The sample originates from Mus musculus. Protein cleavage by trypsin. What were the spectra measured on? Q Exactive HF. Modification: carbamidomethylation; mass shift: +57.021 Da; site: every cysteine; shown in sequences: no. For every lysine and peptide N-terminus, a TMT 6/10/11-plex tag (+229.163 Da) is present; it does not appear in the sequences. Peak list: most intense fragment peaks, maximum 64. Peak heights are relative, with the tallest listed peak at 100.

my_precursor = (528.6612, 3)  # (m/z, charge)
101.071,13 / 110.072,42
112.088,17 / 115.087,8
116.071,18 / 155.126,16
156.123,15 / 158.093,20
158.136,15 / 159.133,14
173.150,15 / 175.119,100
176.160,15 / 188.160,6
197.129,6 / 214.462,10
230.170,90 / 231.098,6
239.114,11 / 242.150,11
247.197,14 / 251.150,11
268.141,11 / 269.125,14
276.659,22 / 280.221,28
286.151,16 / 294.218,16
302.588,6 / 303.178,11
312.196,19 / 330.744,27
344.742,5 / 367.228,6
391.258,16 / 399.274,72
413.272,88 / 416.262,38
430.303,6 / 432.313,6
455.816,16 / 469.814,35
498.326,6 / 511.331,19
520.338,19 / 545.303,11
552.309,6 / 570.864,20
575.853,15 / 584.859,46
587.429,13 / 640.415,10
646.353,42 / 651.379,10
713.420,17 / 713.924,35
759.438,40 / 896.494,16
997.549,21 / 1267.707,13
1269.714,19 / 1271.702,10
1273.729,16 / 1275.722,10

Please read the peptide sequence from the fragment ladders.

The uncharged mass of the precursor at m/z 528.6612 (3+) is 1582.962 Da.

y series, C-terminal residue first, counted from water plus a proton (19.018):
y1 175.119: +156.101 = R
y2 303.178: +128.059 = Q
y3 416.262: +113.084 = L/I
y4 545.303: +129.041 = E
y5 646.353: +101.050 = T
y6 759.438: +113.085 = L/I
y7 896.494: +137.056 = H
y8 997.549: +101.055 = T
Taking the last y ion from MH+ leaves 586.42 = K(+229.16) with the terminal +229.16

The spectrum is assigned to KTHLTELQR, calculated mass 1582.956 Da. Note that the steps do not separate L from I.

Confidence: 99%
What each peak is: 175.119: y1; 230.170: whole tag; 413.272: b3 2+; 584.859: b6 2+; 110.072: H immonium; 646.353: y5; 759.438: y6; 416.262: y3; 469.814: b4 2+; 997.549: y8; 158.093: y1-NH3; 520.338: b5 2+; 511.331: b5-H2O 2+; 112.088: R-NH3 immonium; 286.151: y2-NH3; 294.218: b1 2+; 896.494: y7; 575.853: b6-H2O 2+; 101.071: Q immonium; 587.429: b1; 242.150: int(LQ); 545.303: y4; 303.178: y2; 239.114: int(TH); 251.150: int(HL); 231.098: int(TE); 344.742: b2 2+